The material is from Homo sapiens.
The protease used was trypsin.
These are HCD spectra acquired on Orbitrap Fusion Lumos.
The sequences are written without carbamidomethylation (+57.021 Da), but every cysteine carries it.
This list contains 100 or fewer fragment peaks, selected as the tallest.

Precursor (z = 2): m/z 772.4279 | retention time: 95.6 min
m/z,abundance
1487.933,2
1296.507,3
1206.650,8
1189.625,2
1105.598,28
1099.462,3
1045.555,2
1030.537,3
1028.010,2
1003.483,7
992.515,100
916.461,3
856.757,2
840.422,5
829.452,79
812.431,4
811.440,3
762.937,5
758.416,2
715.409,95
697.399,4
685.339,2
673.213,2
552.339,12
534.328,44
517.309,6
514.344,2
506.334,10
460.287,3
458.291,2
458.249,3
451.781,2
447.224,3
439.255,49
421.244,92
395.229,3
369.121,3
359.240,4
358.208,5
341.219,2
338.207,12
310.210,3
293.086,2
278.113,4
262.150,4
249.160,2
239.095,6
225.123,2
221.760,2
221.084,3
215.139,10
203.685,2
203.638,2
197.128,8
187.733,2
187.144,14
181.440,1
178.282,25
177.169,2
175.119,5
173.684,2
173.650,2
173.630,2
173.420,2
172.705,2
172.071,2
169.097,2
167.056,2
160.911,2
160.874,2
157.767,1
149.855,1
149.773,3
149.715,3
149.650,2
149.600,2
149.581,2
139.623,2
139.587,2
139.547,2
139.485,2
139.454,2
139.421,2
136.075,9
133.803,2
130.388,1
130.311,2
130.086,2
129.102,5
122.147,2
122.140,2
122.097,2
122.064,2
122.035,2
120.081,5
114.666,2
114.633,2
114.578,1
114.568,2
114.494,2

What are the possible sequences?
{"[Gln->pyro-Glu]-QLLTLYNPTGTALR": "near certain, 99%"}

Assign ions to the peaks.
992.515 = y9, 715.409 = b6, 421.244 = b4-H2O, 829.452 = b7, 439.255 = b4, 534.328 = b5-H2O, 1105.598 = y10, 187.144 = internal LT-CO, 552.339 = b5, 338.207 = b3, 215.139 = internal LT, 136.075 = immonium Y, 197.128 = a2, 1206.650 = y11, 517.309 = y5, 358.208 = y7++, 175.119 = y1, 278.113 = internal YN, 359.240 = y3, 811.440 = b7-H2O, 310.210 = a3, 460.287 = y4, 225.123 = b2, 1189.625 = y11-NH3

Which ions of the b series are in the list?
b2, b3, b4, b5, b6 and b7.

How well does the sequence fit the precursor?
Using the theoretical m/z of 772.4276, one obtains an error of +0.4 ppm.

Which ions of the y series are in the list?
y1, y3, y4, y5, y7, y9, y10 and y11.

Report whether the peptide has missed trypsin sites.
There are none.